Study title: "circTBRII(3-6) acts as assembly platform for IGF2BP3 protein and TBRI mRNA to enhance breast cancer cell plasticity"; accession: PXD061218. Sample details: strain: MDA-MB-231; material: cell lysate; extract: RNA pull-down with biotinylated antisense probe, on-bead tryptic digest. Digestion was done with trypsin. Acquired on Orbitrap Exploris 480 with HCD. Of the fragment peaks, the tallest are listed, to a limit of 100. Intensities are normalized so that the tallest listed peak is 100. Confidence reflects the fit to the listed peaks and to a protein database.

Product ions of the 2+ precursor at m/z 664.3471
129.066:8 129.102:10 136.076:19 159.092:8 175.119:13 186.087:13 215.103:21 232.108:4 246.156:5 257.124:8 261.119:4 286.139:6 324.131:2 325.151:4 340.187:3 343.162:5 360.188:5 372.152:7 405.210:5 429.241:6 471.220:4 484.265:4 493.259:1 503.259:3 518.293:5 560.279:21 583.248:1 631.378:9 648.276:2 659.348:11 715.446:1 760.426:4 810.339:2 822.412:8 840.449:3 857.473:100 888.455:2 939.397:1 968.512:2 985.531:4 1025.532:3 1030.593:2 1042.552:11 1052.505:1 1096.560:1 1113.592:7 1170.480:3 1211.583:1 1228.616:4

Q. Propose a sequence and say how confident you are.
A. VDAGQPELLTER
Confidence in the match: almost certain, 99%

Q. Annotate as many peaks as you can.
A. 175.12: y1, 405.21: y3, 518.29: y4, 631.38: y5, 760.43: y6, 857.47: y7, 429.24: y7++, 985.53: y8, 1042.55: y9, 1113.59: y10, 1228.62: y11, 215.10: b2, 286.14: b3, 343.16: b4, 471.22: b5, 840.45: y7-NH3, 968.51: y8-NH3, 484.27: y8-H2O++, 1025.53: y9-NH3, 1096.56: y10-NH3, 1211.58: y11-NH3, 325.15: b4-H2O, 129.07: internal-AG, 186.09: internal-GQ, 257.12: internal-AGQ, 340.19: internal-PEL, 372.15: internal-DAGQ

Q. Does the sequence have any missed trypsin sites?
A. None were missed.

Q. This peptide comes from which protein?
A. DNA polymerase subunit gamma-2 (POLG2, Q9UHN1), residues 25 to 36.

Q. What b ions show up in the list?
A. b2, b3, b4 and b5.

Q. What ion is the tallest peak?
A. The signal at m/z 857.473 corresponds to y7, namely the last 7 residues (PELLTER), charge 1+.